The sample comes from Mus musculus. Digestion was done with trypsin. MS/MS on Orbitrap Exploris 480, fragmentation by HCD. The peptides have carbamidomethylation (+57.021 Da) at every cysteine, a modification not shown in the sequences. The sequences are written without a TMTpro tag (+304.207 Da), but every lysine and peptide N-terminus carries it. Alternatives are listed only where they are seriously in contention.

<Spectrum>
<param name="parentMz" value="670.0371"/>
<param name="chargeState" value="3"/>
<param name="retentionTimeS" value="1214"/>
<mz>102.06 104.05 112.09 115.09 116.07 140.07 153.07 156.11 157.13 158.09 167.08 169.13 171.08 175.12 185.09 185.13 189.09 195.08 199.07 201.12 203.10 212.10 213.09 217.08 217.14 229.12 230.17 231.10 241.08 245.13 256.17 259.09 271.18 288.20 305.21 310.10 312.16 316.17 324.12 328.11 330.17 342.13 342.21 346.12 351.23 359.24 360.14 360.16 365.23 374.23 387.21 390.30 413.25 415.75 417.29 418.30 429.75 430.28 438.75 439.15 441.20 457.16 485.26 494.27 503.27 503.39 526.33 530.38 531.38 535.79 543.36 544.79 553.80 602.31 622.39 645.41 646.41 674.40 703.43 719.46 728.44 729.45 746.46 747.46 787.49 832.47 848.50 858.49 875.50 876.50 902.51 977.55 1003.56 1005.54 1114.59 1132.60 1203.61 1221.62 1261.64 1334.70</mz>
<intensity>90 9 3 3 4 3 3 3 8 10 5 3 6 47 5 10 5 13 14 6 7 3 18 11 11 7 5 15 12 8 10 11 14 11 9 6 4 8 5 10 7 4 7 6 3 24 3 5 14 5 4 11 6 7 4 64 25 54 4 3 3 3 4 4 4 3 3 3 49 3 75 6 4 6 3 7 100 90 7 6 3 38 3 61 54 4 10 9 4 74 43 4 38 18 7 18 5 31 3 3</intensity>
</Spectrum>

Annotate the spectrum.
175.12: y1 +R, 288.20: y2 +L, 359.24: y3 +A, 430.28: y4 +A, 543.36: y5 +L, 674.40: y6 +M, 787.49: y7 +L, 902.51: y8 +D, 1003.56: y9 +T, 1132.60: y10 +E, 1261.64: y11 +E, 418.30: b1 +L, 531.38: b2 +L, 646.41: b3 +D, 747.46: b4 +T, 876.50: b5 +E, 1005.54: b6 +E, 1221.62: b8 +TD, 1334.70: b9 +L, 158.09: y1-NH3, 271.18: y2-NH3, 342.21: y3-NH3, 413.25: y4-NH3, 526.33: y5-NH3, 1114.59: y10-H2O, 729.45: b4-H2O, 858.49: b5-H2O, 1203.61: b8-H2O, 390.30: a1, 503.39: a2, 719.46: a4, 848.50: a5, 977.55: a6, 157.13: LA-CO internal, 185.13: LA internal, 189.09: DT-CO internal, 199.07: DT-H2O internal, 201.12: LD-CO internal, 203.10: TE-CO internal, 213.09: TE-H2O internal, 217.08: DT internal, 217.14: LM-CO internal, 229.12: LD internal, 231.10: TE internal, 241.08: EE-H2O internal, 245.13: LM internal, 256.17: LAA internal, 259.09: EE internal, 312.16: LDT-H2O internal, 316.17: MLA internal, 328.11: DTE-H2O internal, 330.17: LDT internal, 342.13: TEE-H2O internal, 346.12: DTE internal, 360.14: TEE internal, 360.16: DLM internal, 387.21: MLAA internal, 102.06: imm(E), 104.05: imm(M), 112.09: imm(R-NH3), 305.21: whole tag

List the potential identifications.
{"LLDTEETDLMLAALR": 0.99}

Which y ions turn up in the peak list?
y1, y2, y3, y4, y5, y6, y7, y8, y9, y10 and y11.